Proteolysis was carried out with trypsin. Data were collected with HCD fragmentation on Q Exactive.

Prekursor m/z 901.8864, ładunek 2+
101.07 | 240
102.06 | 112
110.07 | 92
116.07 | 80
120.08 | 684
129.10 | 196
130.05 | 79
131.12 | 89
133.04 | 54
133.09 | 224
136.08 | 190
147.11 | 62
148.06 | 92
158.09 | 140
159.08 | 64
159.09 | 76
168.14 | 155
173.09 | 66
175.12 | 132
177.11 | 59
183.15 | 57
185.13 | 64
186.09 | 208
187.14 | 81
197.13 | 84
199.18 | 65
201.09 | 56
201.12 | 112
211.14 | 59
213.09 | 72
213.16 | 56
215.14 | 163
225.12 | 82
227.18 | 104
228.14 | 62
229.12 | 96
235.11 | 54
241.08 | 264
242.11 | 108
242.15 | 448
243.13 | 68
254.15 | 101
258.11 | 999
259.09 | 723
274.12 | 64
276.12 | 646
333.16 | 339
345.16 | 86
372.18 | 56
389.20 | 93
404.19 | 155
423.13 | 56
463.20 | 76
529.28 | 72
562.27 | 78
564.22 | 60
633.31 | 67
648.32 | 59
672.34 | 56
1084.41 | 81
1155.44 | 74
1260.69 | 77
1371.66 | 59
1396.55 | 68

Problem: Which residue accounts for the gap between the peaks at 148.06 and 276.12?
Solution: For a gap of 128.06, the match is glutamine (Q), with residue mass 128.06.

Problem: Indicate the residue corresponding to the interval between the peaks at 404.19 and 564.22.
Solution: The residue mass of cysteine (C) with carbamidomethylation is 160.03, which matches the gap of 160.03.

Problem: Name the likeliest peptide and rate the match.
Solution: NAFAC(+57.02)FDEEATGTIQE
Estimated confidence: near certain, 99%

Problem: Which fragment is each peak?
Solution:
| m/z | ion |
|---|---|
| 101.07 | imm Q |
| 102.06 | imm E |
| 120.08 | imm F |
| 130.05 | y1-H2O |
| 133.04 | imm C(cam) |
| 148.06 | y1 |
| 158.09 | a2 |
| 159.08 | internal-TG |
| 173.09 | internal-AT |
| 186.09 | b2 |
| 187.14 | internal-TI-CO |
| 197.13 | internal-TI-H2O |
| 201.09 | internal-EA |
| 215.14 | internal-TI |
| 242.15 | internal-IQ |
| 258.11 | y2-H2O |
| 259.09 | y2-NH3 |
| 276.12 | y2 |
| 333.16 | b3 |
| 372.18 | y3-NH3 |
| 389.20 | y3 |
| 404.19 | b4 |
| 423.13 | internal-C(+57.02)FD |
| 564.22 | b5 |
| 648.32 | y6 |
| 1084.41 | b9 |
| 1155.44 | b10 |
| 1396.55 | b13-H2O |

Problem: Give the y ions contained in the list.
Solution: y1, y2, y3 and y6.

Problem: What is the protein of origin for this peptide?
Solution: Myosin regulatory light chain 12A (MYL12A, P19105), residues 104 to 119; the same sequence is also encoded elsewhere (other genes: 1).

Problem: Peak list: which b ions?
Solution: b2, b3, b4, b5, b9 and b10.